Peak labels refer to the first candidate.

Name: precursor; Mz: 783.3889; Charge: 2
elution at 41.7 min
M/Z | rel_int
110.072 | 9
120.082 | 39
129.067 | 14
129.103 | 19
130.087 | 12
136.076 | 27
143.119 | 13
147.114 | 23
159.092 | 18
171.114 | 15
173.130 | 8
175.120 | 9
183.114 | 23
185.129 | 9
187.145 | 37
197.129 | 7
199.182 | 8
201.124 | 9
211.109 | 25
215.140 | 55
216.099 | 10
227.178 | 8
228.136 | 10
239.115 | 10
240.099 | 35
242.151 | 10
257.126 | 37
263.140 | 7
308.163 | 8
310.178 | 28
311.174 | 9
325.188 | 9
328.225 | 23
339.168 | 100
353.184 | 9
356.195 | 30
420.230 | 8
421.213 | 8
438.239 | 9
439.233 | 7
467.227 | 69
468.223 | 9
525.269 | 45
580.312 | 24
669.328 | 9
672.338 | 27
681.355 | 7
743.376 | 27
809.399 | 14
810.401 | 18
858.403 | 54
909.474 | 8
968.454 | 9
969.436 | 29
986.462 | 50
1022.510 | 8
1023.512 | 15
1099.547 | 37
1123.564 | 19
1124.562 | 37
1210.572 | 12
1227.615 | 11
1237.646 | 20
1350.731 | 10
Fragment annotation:
339.17 → b3
467.23 → b4
858.40 → y7
986.46 → y8
525.27 → y4
120.08 → imm(F)
257.13 → int(QQ)
1099.55 → y9
356.20 → int(VQQ)
969.44 → y8-NH3
310.18 → y2
136.08 → imm(Y)
743.38 → y6
672.34 → y5
211.11 → b2
580.31 → b5
147.11 → y1
183.11 → a2
129.10 → y1-H2O
130.09 → y1-NH3
1210.57 → y10-NH3
1227.62 → y10
242.15 → int(QL)
216.10 → int(SQ)
228.14 → int(VQ)
311.17 → a3
968.45 → y8-H2O
438.24 → y3
669.33 → y11-H2O^2+
421.21 → y3-NH3
439.23 → a4
Top candidate: [Gln->pyro-Glu]-QVQQLQDAFSQYK
Conf.: 99%
Not ruled out: none found
Mods: cyclisation to pyroglutamate on the N-terminus
Formula: C70H104N18O23
Theoretical neutral mass: 1564.7522 Da
Bond coverage: 11 of 12
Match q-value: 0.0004
Species: Equus caballus
Stretches of unproven order: Q1-V2

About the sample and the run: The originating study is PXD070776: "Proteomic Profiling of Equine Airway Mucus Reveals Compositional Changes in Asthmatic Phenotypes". The biological material was derived from Equus caballus. The sample: material: airway mucus from bronchoalveolar lavage fluid; extract: Alcian Blue precipitated mucus pellet, FASP tryptic digest. The peptides result from digestion with trypsin. Fragmentation: HCD; instrument: Q Exactive HF.